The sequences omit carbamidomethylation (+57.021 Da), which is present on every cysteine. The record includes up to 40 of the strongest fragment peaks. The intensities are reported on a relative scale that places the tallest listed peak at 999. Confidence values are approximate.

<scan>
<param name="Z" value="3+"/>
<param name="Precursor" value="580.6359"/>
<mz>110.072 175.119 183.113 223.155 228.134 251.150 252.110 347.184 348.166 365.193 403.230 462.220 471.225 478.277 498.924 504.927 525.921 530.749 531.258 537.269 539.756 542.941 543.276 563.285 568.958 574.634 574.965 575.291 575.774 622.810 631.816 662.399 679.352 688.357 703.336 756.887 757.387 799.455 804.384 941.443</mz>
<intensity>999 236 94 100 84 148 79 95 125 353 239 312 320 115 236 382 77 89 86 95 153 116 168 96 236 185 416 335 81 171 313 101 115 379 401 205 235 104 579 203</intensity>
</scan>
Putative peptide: LNHLLAHHTGQDVER (99%)
Mods: none; Formula: C74H118N26O23; Calculated monoisotopic mass: 1738.8863 Da; Precursor error: -0.3 ppm; Bond coverage: 10 of 14; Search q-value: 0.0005; Taxon: Burkholderia thailandensis; Stretches of unproven order: L5-A6, G10-D12, V13-E14
Annotated peaks: 110.072 [immonium H]; 175.119 [y1]; 223.155 [int(HL-28)]; 228.134 [b2]; 251.150 [int(HL)]; 252.110 [int(NH)]; 347.184 [b3-18]; 348.166 [b3-17]; 365.193 [b3]; 403.230 [y3]; 462.220 [y8-18^2]; 471.225 [y8^2]; 478.277 [b4]; 504.927 [y13^3]; 530.749 [y9-18^2]; 539.756 [y9^2]; 542.941 [y14^3]; 543.276 [y14^3+i]; 574.634 [precursor-18^3]; 574.965 [precursor-17^3]; 622.810 [y11-18^2]; 631.816 [y11^2]; 662.399 [b6]; 679.352 [y12-18^2]; 688.357 [y12^2]; 703.336 [y6]; 756.887 [y13^2]; 757.387 [y13^2+i]; 799.455 [b7]; 804.384 [y7]; 941.443 [y8]

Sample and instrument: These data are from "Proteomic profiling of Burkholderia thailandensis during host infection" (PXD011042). The study covers Homo sapiens and Burkholderia thailandensis. Experimental condition: extract: total lysate (input); fraction: gel band 9. The proteins had been digested by trypsin. The measurements were made on Q Exactive.